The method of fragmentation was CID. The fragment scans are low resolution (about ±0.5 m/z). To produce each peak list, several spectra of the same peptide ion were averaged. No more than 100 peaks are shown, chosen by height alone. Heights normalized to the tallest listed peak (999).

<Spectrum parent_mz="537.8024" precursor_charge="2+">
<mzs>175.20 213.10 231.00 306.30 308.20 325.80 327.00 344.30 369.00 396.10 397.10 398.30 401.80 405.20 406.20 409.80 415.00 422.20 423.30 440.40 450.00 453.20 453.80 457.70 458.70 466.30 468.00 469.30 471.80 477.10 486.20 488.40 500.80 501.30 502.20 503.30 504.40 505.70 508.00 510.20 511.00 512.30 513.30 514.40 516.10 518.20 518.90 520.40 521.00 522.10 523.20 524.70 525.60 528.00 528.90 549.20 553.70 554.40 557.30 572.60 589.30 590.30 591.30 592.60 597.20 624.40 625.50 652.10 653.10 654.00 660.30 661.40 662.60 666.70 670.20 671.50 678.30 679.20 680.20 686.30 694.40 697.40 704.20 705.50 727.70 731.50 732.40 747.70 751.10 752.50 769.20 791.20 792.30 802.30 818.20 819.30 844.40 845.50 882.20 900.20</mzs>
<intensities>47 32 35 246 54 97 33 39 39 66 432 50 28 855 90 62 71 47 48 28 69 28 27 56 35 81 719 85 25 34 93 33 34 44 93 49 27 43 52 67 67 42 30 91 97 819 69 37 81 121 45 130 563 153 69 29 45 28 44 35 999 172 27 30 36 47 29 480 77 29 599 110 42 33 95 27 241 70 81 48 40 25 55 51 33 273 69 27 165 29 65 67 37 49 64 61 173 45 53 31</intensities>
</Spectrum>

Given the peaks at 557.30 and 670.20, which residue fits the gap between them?
Subtraction gives 112.90, which matches the residue mass of leucine or isoleucine (L/I) (113.08).

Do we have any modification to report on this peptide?
No.

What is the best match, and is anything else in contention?
1. ETLAAAIVMR | 99%

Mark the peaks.
y1 = 175.20, b2-H2O = 213.10, b2 = 231.00, y2 = 306.30, b4-H2O = 397.10, b4-H2O isotope = 398.30, y3 = 405.20, y3 isotope = 406.20, b5 = 486.20, y4 = 518.20, b6 = 557.30, y5 = 589.30, y5 isotope = 590.30, y6 = 660.30, y6 isotope = 661.40, b7 = 670.20, y7 = 731.50, y7 isotope = 732.40, y8 = 844.40, y8 isotope = 845.50

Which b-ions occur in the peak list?
b2, b5, b6 and b7.